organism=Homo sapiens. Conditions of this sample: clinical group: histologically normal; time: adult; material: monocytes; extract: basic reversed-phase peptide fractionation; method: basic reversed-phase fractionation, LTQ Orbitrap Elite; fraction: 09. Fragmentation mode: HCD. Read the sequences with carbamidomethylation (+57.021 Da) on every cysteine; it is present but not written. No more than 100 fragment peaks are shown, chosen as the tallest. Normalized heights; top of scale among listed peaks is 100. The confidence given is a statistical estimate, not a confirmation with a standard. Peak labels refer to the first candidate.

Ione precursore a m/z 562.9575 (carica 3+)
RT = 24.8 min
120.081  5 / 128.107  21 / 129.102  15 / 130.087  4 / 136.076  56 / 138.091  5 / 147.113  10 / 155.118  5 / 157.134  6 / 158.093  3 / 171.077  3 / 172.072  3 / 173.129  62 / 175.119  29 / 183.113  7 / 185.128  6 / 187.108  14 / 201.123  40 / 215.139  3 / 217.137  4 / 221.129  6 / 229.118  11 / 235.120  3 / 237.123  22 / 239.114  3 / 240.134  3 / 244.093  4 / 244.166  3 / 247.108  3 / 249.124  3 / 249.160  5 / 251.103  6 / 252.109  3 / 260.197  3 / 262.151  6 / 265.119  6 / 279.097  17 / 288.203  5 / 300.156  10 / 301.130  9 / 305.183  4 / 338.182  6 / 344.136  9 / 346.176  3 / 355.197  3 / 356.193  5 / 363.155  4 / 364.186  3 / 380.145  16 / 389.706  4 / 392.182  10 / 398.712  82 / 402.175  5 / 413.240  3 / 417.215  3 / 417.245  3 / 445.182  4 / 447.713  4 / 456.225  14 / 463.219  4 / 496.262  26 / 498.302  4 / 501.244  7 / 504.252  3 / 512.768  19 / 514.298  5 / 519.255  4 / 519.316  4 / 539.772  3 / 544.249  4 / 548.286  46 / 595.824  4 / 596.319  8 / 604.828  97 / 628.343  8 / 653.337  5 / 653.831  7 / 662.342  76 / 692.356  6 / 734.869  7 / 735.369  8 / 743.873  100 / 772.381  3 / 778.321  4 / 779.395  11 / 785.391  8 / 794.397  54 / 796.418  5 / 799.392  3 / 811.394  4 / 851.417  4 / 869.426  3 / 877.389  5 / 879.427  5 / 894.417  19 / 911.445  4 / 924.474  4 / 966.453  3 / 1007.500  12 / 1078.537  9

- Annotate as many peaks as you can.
  175.119 y1 +R | 262.151 y2 +S | 496.262 y4 +PH | 355.197 y6²⁺ +GR | 796.418 y7 +S | 398.712 y7²⁺ | 911.445 y8 +D | 456.225 y8²⁺ | 512.768 y9²⁺ +L | 548.286 y10²⁺ +A | 604.828 y11²⁺ +L | 662.342 y12²⁺ +D | 743.873 y13²⁺ +Y | 794.397 y14²⁺ +T | 201.123 b2 +VT | 364.186 b3 +Y | 158.093 y1-NH3 | 692.356 y6-NH3 | 779.395 y7-NH3 | 389.706 y7-H2O²⁺ | 894.417 y8-NH3 | 447.713 y8-NH3²⁺ | 1007.500 y9-NH3 | 504.252 y9-NH3²⁺ | 1078.537 y10-NH3 | 539.772 y10-NH3²⁺ | 595.824 y11-H2O²⁺ | 596.319 y11-NH3²⁺ | 653.337 y12-H2O²⁺ | 653.831 y12-NH3²⁺ | 734.869 y13-H2O²⁺ | 785.391 y14-H2O²⁺ | 183.113 b2-H2O | 346.176 b3-H2O | 173.129 a2 | 157.134 internal LA-CO | 185.128 internal LA | 229.118 internal DL | 235.120 internal PH | 237.123 internal TY-CO | 247.108 internal TY-H2O | 251.103 internal YD-CO | 265.119 internal TY | 279.097 internal YD | 300.156 internal DLA | 380.145 internal TYD | 392.182 internal YDL | 413.240 internal DLAL | 463.219 internal YDLA | 136.076 imm. Y | 735.369 y13-H2O²⁺ isotope

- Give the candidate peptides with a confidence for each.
  VTYDLALDSGRPHSR
Posterior probability: 0.99
Alternative assignments: none

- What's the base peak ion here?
  For m/z 743.873, the assignment is y13²⁺: the last 13 residues (YDLALDSGRPHSR), charge 2+.

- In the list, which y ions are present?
  y1, y2, y4, y6, y7, y8, y9, y10, y11, y12, y13 and y14.

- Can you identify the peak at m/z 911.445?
  The peak at m/z 911.445 comes from y8, that is, the last 8 residues (DSGRPHSR), charge 1+.